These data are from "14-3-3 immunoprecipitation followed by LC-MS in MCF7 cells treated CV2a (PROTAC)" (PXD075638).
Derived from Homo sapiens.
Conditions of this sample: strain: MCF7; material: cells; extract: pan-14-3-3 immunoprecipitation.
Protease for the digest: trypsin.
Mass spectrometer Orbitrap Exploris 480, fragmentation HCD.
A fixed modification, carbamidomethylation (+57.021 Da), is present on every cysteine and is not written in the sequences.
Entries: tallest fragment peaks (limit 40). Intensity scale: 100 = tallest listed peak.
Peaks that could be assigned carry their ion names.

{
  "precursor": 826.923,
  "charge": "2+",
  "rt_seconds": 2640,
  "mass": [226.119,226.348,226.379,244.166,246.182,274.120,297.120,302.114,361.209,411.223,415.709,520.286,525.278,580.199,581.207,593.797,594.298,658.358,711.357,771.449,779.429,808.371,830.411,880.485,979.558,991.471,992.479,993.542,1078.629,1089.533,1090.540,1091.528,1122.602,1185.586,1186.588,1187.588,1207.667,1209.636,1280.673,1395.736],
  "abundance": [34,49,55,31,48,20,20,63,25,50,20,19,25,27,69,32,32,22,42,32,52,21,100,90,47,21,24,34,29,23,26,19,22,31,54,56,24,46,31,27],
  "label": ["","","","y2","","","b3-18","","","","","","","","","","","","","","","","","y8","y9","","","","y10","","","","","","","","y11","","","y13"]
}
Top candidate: EQGMEVVSIEGIHPK (0.90)
Elemental formula: C71H117N19O24S
Explained intensity: 18%
Bonds covered: 6 of 14
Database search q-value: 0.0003
Source protein: Kelch-like ECH-associated protein 1 (KEAP1, Q14145)
Taxon: Homo sapiens
Residues the ladder does not order: E1-Q2, G3-M4, S8-H13, P14-K15